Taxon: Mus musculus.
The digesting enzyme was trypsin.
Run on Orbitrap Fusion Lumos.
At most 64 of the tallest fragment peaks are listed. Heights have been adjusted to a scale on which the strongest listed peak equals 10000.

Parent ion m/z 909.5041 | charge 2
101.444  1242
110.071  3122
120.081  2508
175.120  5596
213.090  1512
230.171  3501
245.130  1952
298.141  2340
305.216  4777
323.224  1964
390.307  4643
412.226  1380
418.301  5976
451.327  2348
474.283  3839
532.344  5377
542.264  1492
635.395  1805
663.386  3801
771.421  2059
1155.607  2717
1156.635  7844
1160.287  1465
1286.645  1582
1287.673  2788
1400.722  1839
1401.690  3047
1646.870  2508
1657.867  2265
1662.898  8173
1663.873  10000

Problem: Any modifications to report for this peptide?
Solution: Yes. Mods: a TMTpro tag on the N-terminus.

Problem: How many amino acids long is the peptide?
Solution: Length: 13 residues.

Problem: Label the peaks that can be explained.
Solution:
175.120 → y1 +R
474.283 → y3 +LW
771.421 → y6 +PAE
1155.607 → y10
1286.645 → y11 +M
1400.722 → y12 +N
418.301 → b1 +[+304.2071]-I
532.344 → b2 +N
663.386 → b3 +M
390.307 → a1
635.395 → a3
298.141 → PAE internal
305.216 → tag ion

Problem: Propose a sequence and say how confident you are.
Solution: [+304.2071]-INMPSLSPAELWR
Est. probability: 99%

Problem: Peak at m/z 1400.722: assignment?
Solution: m/z 1400.722 is labelled y12, which refers to the last 12 residues (NMPSLSPAELWR), charge 1+.

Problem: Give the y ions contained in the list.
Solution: y1, y3, y6, y10, y11 and y12.

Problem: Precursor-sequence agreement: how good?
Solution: The deviation from the calculated m/z of 909.4988 is +5.8 ppm.